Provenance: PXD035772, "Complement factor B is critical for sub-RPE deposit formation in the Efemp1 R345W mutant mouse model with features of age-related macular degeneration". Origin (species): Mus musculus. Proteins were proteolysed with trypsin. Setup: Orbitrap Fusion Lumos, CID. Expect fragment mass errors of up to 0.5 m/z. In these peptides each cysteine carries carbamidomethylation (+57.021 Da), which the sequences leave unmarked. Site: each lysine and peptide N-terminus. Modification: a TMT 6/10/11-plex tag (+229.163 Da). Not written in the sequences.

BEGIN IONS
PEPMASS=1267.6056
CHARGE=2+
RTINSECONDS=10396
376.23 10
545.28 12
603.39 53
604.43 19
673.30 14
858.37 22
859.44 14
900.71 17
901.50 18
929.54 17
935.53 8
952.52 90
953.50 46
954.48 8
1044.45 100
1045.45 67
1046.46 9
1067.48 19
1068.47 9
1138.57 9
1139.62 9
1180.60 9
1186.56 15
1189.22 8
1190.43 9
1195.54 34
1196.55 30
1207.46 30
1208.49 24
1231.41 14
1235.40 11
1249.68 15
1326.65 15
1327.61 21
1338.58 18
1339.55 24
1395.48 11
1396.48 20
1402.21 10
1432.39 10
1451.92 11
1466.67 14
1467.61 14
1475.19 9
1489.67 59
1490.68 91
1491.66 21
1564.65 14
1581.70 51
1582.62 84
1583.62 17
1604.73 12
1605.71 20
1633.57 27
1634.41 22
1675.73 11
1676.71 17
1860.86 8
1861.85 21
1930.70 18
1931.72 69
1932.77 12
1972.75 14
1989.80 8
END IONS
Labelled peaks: 376.23 y1 +K | 603.39 y3 +NI | 952.52 y6 +SFD | 1067.48 y7 +D | 1138.57 y8 +A | 1195.54 y9 +G | 1326.65 y10 +M | 1489.67 y11 +Y | 1604.73 y12 +D | 1675.73 y13 +A | 1860.86 y15 +GQ | 545.28 b2 +WE | 673.30 b3 +Q | 858.37 b5 +GQ | 929.54 b6 +A | 1044.45 b7 +D | 1207.46 b8 +Y | 1338.58 b9 +M | 1395.48 b10 +G | 1466.67 b11 +A | 1581.70 b12 +D | 1930.70 b15 +SFD | 935.53 y6-NH3 | 1190.43 b8-NH3 | 1564.65 b12-NH3 | 901.50 a6 | 604.43 y3 M+1 | 859.44 b5 M+1 | 953.50 y6 M+1 | 1045.45 b7 M+1 | 1068.47 y7 M+1 | 1196.55 y9 M+1 | 1208.49 b8 M+1 | 1467.61 b11 M+1
Interpretation: WEQGQADYMGADSFDNIK as its M+1 isotope (prob. 90%)
Molecular formula: C106[13C]8H167N25[15N]2O36S
Calculated monoisotopic mass: 2532.1997 Da
Bond coverage: 12 of 17
Source protein: Glycogenin-1 (Gyg1, Q9R062)
Residues: 308-325
Organism: Mus musculus